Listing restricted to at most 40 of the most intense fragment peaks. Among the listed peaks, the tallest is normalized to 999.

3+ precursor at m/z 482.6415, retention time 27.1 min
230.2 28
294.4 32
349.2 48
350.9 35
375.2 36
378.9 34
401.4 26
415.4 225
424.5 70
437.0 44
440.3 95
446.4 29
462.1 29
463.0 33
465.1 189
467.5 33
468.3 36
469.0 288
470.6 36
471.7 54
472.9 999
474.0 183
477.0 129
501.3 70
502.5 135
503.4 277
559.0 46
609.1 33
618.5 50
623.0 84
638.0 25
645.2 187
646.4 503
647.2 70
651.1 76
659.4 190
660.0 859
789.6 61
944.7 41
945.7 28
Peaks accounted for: 609.1 = y6 2+, 659.4 = y7 2+, 440.3 = y7 3+, 230.2 = b2, 294.4 = b3 2+, 350.9 = b4 2+, 415.4 = b5 2+, 471.7 = b6 2+, 477.0 = prec-H2O 3+
Proposed sequence: QTK[TMT6plex]LEIQK[TMT6plex] (moderate)
Observed mass: 1444.903 Da

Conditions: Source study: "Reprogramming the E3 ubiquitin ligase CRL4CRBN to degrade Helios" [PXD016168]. The specimen is from Homo sapiens. Sample conditions: run type: fraction series; strain: Jurkat; material: cells; health: T-cell acute lymphoblastic leukemia cell line; time: 4 hours; tmt channels: vehicle (DMSO) x3, ALV1 1 µM, ALV2 1 µM; fraction: 20. Proteolysis was carried out with trypsin. Tandem mass spectra were obtained on Orbitrap Fusion Lumos by means of CID fragmentation. Low-resolution MS/MS; allow 0.5 m/z on fragment masses.